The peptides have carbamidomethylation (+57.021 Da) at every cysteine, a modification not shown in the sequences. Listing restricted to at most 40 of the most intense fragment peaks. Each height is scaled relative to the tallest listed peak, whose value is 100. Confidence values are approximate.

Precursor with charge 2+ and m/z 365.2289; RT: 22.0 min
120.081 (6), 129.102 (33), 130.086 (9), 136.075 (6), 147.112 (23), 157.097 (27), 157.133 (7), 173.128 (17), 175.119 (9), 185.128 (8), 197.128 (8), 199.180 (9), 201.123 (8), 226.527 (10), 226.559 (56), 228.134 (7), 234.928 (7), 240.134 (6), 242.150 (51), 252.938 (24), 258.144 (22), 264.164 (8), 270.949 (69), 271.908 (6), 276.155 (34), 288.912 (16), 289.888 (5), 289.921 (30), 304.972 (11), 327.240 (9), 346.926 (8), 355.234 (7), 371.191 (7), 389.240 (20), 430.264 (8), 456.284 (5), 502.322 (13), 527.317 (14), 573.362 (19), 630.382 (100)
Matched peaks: y1 +K at 147.112, y2 +E at 276.155, y3 +I at 389.240, y4 +L at 502.322, y5 +A at 573.362, y6 +G at 630.382, b2 +VG at 157.097, b3 +A at 228.134, y1-17 at 130.086, y2-18 at 258.144, a2 at 129.102, int AL-28 at 157.133, int AL at 185.128, int GAL at 242.150, int GALI at 355.234
Assignment: VGALIEK
How sure: confident
Chemical formula: C33H60N8O10
Monoisotopic mass: 728.4432 Da
Bonds covered: 6 of 6
Observed mass: 728.443 Da
Order not fixed by the main ion series: none

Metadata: The sample under study is from Fomitopsis pinicola. The protease here was trypsin. MS/MS acquired on Orbitrap Exploris 480.